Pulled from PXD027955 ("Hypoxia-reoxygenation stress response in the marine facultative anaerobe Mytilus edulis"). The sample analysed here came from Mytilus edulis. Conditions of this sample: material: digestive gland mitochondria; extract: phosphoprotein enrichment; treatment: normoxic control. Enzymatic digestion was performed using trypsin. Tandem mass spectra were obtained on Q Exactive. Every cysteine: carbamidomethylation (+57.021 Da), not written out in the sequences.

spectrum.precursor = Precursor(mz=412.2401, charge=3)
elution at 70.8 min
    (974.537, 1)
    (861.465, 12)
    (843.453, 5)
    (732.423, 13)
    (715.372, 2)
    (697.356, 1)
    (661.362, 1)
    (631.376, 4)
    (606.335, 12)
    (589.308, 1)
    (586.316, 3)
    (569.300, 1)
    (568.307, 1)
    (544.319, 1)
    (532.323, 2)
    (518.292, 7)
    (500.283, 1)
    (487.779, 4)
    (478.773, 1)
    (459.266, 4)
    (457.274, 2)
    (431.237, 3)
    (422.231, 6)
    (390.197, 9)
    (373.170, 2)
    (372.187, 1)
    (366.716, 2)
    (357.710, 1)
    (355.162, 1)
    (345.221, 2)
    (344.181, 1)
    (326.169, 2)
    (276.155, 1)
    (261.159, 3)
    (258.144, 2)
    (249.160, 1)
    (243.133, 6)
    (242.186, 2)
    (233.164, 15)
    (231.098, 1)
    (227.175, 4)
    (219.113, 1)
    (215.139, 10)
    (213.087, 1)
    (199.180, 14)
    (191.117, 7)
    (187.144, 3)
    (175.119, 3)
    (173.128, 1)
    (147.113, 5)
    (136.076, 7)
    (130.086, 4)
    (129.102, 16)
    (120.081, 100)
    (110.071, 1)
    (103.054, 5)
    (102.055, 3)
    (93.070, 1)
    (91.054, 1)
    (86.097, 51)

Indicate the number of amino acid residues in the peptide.
Residue count: 10.

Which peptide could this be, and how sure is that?
* FLIETLKNEK (prob. 0.99)

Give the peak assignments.
imm. F (120.08); imm. L/I (86.10); y1-H2O (129.10); a2 (233.16); LI-CO internal (199.18); y6 (732.42); y7 (861.47); TL internal (215.14); y3 (390.20); y4 (518.29); IE internal (243.13); y7-H2O 2+ (422.23); y1 (147.11); y7-H2O (843.45); y5 (631.38); y1-NH3 (130.09); y8 2+ (487.78); LI internal (227.18); b2 (261.16); TL-CO internal (187.14); y7 2+ (431.24); imm. E (102.06); IET-H2O internal (326.17); TLKN internal (457.27); y3-NH3 (373.17); y6 2+ (366.72); LK internal (242.19); y2-H2O (258.14); y3-H2O (372.19); IET internal (344.18); y9 2+ (544.32); ET-H2O internal (213.09); y4-H2O (500.28); y6-H2O 2+ (357.71); y2 (276.16); y8-H2O 2+ (478.77); ET internal (231.10)

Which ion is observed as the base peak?
The m/z 120.081 peak is imm. F, meaning the immonium ion of phenylalanine.

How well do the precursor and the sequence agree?
Using the theoretical m/z of 412.2396, one obtains an error of +1.3 ppm.

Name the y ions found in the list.
y1, y2, y3, y4, y5, y6, y7, y8 and y9.

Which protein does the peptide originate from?
Uncharacterized protein (MEDL_56639, A0A8S3UQH6), residues 18 to 27.